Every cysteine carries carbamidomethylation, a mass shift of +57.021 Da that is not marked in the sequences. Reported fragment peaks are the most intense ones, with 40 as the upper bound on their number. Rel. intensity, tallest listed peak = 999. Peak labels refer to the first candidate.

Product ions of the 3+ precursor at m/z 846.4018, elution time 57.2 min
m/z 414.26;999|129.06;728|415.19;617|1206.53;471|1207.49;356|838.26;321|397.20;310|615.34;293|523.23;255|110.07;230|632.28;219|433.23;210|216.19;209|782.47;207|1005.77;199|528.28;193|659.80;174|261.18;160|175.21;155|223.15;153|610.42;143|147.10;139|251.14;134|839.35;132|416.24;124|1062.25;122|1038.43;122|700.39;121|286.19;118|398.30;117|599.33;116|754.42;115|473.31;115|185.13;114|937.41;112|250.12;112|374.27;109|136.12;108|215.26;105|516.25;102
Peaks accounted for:
- y1+ +R, 175.21
- y4+ +YAN, 523.23
- y7+ +AED, 838.26
- y8+ +V, 937.41
- y9+ +T, 1038.43
- y11+ +PA, 1206.53
- y19++, 1005.77
- y20++ +I, 1062.25
- y21+++ +H, 754.42
- b4+, 528.28
- b5+ +A, 599.33
- b2-NH3+, 261.18
- b3-H2O+, 397.20
- a2+, 250.12
- imm. H, 110.07
- imm. Y, 136.12
- b3-H2O+ iso1, 398.30
- y7+ iso1, 839.35
- y11+ iso1, 1207.49
Plausible peptides:
- NYHIAETTADSKPATVAEDYANR - fairly confident
Mods: none
Molecular formula: C108H165N31O40
Calculated monoisotopic mass: 2536.1830 Da
Share of listed intensity explained: 42%
Residues the ladder does not order: N1-Y2, E6-K12, P13-A14, A17-D19, Y20-N22

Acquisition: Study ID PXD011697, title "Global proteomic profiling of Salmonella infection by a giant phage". Species of origin: Salmonella phage SPN3US. Sample details: material: cells; medium: M9CA medium with glucose. For digestion, trypsin was used. Spectra from Orbitrap Fusion Lumos. Fragments were measured at unit resolution, so match them within 0.5 m/z.